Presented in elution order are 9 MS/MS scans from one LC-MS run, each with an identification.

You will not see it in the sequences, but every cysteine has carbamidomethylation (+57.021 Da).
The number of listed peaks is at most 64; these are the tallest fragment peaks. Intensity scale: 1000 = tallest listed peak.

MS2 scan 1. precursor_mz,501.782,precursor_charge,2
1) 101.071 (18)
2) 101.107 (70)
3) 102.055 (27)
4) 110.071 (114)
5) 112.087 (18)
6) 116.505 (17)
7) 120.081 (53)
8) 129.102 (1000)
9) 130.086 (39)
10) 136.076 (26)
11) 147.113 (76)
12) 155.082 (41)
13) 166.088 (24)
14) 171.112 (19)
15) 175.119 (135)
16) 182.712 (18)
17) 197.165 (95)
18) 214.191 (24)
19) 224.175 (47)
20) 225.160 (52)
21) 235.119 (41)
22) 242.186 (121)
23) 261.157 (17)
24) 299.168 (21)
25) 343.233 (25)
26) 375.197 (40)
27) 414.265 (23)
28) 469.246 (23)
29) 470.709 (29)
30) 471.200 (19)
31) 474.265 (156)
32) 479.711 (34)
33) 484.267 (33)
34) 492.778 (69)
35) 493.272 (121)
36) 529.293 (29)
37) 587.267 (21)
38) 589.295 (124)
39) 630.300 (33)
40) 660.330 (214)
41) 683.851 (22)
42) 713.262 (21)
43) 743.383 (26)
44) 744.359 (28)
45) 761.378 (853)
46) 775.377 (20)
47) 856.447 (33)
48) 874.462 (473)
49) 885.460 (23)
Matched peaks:
ion	m/z
y7	761.378
y8	874.462
y6	660.330
y4	474.265
y1	175.119
y5	589.295
prec-NH3(2+)	493.272
b2	242.186
a1	101.107
prec-H2O(2+)	492.778
b2-NH3	225.160
b2-H2O	224.175
y3	375.197
y8-H2O	856.447
b5	529.293
y7-NH3	744.359
immonium E	102.055
b3	343.233
a2	214.191
internal VA	171.112
immonium R-NH3	112.087
Best candidate: KLTADVAER, 99%
Explained intensity: 58%

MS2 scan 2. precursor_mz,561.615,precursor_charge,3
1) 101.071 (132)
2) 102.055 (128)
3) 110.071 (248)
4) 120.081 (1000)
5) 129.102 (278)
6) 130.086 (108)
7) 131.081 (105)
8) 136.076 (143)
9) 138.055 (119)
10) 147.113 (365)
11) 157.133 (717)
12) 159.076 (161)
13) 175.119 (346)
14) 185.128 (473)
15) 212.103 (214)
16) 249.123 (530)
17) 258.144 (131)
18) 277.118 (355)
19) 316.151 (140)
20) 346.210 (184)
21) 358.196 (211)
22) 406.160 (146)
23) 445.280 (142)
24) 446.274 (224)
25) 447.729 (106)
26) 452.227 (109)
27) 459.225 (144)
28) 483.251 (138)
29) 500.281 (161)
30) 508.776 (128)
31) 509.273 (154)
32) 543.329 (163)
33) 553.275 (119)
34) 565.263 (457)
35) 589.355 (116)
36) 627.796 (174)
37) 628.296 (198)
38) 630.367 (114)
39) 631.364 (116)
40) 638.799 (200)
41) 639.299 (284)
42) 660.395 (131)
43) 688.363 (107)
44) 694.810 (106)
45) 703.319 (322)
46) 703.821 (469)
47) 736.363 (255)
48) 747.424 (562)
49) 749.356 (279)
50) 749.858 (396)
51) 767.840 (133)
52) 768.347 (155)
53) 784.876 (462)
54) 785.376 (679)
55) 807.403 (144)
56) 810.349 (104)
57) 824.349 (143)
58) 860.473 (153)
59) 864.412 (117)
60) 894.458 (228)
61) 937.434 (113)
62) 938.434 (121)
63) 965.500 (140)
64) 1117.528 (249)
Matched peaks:
ion	m/z
a2	157.133
y15(2+) iso1	785.376
b2	185.128
y15(2+)	784.876
y14(2+) iso1	749.858
y1	147.113
y14(2+)	749.356
y1-H2O	129.102
y10	1117.528
immonium H	110.071
y11(2+) iso1	628.296
y3	346.210
y11(2+)	627.796
y4	445.280
immonium Q	101.071
y2-NH3	258.144
y1-NH3	130.086
y6	688.363
Best candidate: IAGSVHGDWAQDVAQK selected as M+1, 99%
Explained intensity: 35% | Protein's organism: Rhizobium johnstonii

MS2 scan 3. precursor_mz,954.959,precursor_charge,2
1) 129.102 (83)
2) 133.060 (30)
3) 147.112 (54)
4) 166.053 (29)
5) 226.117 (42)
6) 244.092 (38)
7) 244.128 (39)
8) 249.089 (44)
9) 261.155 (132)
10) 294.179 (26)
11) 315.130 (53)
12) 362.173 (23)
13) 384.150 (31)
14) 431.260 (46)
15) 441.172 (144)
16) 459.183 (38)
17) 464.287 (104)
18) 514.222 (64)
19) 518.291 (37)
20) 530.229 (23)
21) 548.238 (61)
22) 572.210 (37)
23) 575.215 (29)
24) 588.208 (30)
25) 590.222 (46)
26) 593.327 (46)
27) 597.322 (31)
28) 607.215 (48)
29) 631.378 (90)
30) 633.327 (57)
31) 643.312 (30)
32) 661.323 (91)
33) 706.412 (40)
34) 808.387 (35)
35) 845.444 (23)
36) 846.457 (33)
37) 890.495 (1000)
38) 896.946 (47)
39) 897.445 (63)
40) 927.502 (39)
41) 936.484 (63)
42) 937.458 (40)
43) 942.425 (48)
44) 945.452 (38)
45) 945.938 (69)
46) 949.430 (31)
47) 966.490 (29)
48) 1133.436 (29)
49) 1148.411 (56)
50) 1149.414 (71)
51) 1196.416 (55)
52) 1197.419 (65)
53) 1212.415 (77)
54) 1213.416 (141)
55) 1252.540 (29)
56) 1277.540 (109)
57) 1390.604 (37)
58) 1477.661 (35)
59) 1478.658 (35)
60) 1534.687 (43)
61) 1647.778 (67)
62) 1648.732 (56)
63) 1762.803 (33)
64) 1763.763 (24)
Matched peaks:
ion	m/z
y2	261.155
b11	1277.540
y6	631.378
y1-H2O	129.102
prec-NH3(2+)	945.938
b15	1647.778
y16(2+) iso1	897.445
y1	147.112
b3	315.130
b8	942.425
y16(2+)	896.946
y4	431.260
b14	1534.687
y2-NH3	244.128
b2	244.092
prec-H2O(2+)	945.452
y5	518.291
b12	1390.604
b13 iso1	1478.658
b13	1477.661
y9	966.490
Best candidate: DQALNERDYGDLSGLNK selected as M+1, 99%
Explained intensity: 28%

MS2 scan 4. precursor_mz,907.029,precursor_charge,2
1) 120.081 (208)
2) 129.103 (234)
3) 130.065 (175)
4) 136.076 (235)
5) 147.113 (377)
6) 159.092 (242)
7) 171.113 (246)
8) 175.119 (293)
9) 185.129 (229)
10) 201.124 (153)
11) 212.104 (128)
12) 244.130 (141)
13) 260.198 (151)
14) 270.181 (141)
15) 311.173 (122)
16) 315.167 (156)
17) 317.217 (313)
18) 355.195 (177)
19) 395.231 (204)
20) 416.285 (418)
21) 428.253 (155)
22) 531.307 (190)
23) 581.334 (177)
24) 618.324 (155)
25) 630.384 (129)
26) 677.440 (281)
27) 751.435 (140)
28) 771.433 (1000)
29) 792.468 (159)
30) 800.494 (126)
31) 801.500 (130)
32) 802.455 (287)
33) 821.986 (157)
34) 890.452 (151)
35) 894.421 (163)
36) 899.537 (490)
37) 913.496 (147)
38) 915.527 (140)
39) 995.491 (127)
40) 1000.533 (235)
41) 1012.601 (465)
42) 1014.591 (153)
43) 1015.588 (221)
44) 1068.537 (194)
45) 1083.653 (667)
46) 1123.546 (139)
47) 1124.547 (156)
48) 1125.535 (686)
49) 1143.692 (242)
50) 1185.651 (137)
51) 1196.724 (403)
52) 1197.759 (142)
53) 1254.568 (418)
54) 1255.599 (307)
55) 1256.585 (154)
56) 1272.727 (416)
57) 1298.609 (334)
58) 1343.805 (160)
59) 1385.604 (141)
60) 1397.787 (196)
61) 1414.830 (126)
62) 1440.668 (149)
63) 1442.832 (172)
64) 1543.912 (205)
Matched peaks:
ion	m/z
y4	416.285
y1	147.113
y3	317.217
b2	171.113
y1-H2O	129.103
y10 iso1	1015.588
y5	531.307
b5	428.253
y10	1014.591
y2	260.198
b9	913.496
b3	270.181
y8 iso1	801.500
y6	630.384
y8	800.494
Best candidate: GIVTGIEKDVAVVDVGLK selected as M+1, 99%
Explained intensity: 21%

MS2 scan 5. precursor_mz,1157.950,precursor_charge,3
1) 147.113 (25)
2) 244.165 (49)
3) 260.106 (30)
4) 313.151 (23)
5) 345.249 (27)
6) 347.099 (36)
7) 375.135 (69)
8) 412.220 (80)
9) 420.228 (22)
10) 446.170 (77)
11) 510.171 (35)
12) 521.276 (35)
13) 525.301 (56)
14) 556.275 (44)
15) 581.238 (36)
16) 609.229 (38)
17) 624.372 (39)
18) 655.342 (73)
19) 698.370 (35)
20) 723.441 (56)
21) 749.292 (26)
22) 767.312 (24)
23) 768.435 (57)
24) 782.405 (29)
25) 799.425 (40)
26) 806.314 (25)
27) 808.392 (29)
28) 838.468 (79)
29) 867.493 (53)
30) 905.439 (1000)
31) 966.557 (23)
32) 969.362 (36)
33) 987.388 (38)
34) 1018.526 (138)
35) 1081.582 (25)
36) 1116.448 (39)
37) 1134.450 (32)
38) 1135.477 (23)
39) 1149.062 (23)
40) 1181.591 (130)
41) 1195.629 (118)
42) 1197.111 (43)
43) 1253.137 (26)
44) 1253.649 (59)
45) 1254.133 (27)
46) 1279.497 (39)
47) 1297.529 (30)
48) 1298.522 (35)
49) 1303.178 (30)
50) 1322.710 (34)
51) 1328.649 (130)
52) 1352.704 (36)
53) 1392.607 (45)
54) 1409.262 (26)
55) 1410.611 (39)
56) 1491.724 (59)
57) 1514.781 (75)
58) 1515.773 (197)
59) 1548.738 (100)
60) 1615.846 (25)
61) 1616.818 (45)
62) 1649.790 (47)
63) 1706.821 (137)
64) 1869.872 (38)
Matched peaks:
ion	m/z
y24(2+)	1195.629
b8	655.342
y25(2+) iso1	1253.649
b9	768.435
b10	867.493
y2	244.165
b7	556.275
y13	1322.710
y25(2+)	1253.137
b12	1081.582
y1	147.113
b11	966.557
Best candidate: SGVPGSAVIVVDPGPSPAM[Oxidation]LSTINEAGATHLTALPK selected as M+1, 85%
Explained intensity: 14%

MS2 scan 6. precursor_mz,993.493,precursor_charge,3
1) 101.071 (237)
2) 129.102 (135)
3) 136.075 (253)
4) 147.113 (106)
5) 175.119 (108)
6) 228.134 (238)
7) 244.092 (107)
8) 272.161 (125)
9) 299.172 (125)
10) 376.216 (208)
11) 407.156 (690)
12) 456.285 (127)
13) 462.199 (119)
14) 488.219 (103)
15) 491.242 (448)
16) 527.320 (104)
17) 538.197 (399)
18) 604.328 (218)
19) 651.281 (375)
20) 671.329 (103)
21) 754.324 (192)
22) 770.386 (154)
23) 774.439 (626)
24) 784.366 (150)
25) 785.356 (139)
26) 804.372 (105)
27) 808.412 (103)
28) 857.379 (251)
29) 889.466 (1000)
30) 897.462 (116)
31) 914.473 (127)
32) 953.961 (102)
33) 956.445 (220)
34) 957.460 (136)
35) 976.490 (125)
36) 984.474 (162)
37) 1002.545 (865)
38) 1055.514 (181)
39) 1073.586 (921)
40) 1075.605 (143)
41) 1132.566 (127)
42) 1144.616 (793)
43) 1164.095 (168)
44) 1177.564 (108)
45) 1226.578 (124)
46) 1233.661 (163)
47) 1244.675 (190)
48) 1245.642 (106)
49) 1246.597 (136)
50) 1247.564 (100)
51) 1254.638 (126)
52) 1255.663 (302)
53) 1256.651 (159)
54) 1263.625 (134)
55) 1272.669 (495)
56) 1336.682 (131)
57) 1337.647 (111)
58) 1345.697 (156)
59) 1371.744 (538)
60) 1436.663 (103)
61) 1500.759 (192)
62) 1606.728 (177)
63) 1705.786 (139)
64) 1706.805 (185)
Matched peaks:
ion	m/z
y8	889.466
y10	1073.586
y9	1002.545
y11	1144.616
b3	407.156
y7	774.439
y13	1371.744
y12	1272.669
y4	491.242
b4	538.197
b5	651.281
y12-NH3	1255.663
immonium Y	136.075
internal VQ	228.134
immonium Q	101.071
y5	604.328
y3	376.216
b14(2+)	754.324
b15	1606.728
y23(2+)	1164.095
b16	1705.786
y1-H2O	129.102
internal VQA	299.172
internal DQ	244.092
y1	147.113
internal DQMI	488.219
Best candidate: YDQMIGEGNKEGNAVVQAAIDGLIDQTK selected as M+1, 99%
Explained intensity: 65%

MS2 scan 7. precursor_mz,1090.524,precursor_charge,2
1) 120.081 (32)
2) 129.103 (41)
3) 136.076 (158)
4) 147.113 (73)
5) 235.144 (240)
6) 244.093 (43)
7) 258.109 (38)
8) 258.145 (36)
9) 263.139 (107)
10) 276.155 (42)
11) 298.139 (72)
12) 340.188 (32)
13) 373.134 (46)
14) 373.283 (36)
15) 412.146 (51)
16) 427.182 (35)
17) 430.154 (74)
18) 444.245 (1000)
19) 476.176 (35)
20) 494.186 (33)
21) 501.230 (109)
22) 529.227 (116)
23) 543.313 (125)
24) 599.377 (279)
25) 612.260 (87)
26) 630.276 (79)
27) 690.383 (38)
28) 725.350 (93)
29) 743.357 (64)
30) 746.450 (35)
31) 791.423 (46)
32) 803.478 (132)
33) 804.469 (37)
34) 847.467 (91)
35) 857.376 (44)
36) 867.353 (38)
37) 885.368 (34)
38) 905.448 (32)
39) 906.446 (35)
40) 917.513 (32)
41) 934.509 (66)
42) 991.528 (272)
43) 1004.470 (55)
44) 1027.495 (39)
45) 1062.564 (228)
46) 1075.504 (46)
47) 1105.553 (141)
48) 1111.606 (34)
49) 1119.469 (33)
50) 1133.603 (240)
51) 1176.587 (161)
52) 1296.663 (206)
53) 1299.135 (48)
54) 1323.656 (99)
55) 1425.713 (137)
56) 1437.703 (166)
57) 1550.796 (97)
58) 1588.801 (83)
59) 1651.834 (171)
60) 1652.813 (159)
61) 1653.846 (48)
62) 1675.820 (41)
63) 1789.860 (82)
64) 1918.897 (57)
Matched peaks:
ion	m/z
y4	444.245
y15	1651.834
y13	1437.703
y11	1176.587
y10	1105.553
y5	543.313
b6	529.227
a6	501.230
y12	1323.656
y14	1550.796
b8-H2O	725.350
b7-H2O	612.260
b7	630.276
b5	430.154
y1	147.113
internal PAE	298.139
b8	743.357
b10	1004.470
b5-H2O	412.146
y7	791.423
b4	373.134
b11	1075.504
b3	244.093
y2	276.155
y1-H2O	129.103
y6	690.383
internal EQ	258.109
y2-H2O	258.145
immonium F	120.081
Best candidate: N[Deamidated]GAEGVTLNFAGEQTFVPAEK, 99%
Explained intensity: 50%

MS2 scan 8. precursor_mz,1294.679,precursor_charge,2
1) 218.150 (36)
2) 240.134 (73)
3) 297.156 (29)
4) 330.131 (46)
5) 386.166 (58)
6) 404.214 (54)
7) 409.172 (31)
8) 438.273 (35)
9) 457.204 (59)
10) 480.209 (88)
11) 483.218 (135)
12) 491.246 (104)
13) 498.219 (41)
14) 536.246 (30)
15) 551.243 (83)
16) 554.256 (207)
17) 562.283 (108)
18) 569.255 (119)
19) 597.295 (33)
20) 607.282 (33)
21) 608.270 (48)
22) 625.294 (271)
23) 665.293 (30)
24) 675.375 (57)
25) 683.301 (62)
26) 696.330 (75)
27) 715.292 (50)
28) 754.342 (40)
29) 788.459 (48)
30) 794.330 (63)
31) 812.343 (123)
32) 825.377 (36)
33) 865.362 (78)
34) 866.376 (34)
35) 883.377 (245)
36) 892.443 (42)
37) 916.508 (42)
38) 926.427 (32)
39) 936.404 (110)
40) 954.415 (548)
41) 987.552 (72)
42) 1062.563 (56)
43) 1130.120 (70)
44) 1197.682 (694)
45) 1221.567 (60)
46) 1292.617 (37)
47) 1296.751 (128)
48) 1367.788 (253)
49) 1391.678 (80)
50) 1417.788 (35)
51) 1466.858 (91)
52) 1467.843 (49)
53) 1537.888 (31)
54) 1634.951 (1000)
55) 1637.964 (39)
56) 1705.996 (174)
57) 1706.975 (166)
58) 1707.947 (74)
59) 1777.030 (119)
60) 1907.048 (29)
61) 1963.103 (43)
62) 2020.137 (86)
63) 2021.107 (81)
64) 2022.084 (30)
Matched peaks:
ion	m/z
y17	1634.951
y12	1197.682
b11	954.415
y14	1367.788
b10	883.377
y18	1705.996
internal PAAGGE	483.218
y13	1296.751
b9	812.343
b6	569.255
y19	1777.030
b11-H2O	936.404
y6	562.283
y5	491.246
y15	1466.858
b5-H2O	480.209
b6-H2O	551.243
b16	1391.678
b10-H2O	865.362
internal APA	240.134
y10	987.552
y25(2+)	1130.120
b9-H2O	794.330
b8	683.301
b14	1221.567
y7	675.375
y4	404.214
b7-H2O	608.270
y8	788.459
b3	330.131
y21	1963.103
y9	916.508
b5	498.219
b15	1292.617
y2	218.150
internal PAVAV	438.273
a11	926.427
b4-H2O	409.172
y16	1537.888
b8-H2O	665.293
internal PAAG	297.156
Best candidate: EEAPAAGGEAAPAVAVPIAQLLASADAK, 99%
Explained intensity: 77%

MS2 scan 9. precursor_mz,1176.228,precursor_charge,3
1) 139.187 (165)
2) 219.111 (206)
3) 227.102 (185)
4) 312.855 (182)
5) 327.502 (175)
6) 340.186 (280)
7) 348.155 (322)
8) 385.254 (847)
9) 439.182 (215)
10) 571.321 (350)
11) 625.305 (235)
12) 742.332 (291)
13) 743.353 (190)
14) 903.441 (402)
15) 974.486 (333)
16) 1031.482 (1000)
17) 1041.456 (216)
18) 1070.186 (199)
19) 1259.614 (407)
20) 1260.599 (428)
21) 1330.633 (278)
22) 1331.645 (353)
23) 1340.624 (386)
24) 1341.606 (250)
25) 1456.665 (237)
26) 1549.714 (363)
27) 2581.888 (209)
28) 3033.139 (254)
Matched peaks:
ion	m/z
y10	1031.482
y3	385.254
y24(2+)	1260.599
y12	1259.614
y8	903.441
y13 iso1	1331.645
y5	571.321
y9	974.486
internal EPL	340.186
y13	1330.633
internal AF	219.111
internal PE	227.102
Best candidate: ISVDQAFQDSFTPEETVADLADIGACATGEPLR selected as M+3, 85%
Explained intensity: 57% | Protein's organism: Rhizobium johnstonii

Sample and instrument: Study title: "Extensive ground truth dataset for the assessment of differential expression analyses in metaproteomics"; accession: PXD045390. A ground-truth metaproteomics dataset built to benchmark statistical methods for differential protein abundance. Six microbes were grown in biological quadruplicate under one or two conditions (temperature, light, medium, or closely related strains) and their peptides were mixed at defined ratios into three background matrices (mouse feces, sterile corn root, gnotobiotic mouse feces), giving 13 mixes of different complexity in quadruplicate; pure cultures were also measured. Proteins were proteolysed with trypsin. Fragmentation by HCD; spectra measured on Orbitrap Exploris 480.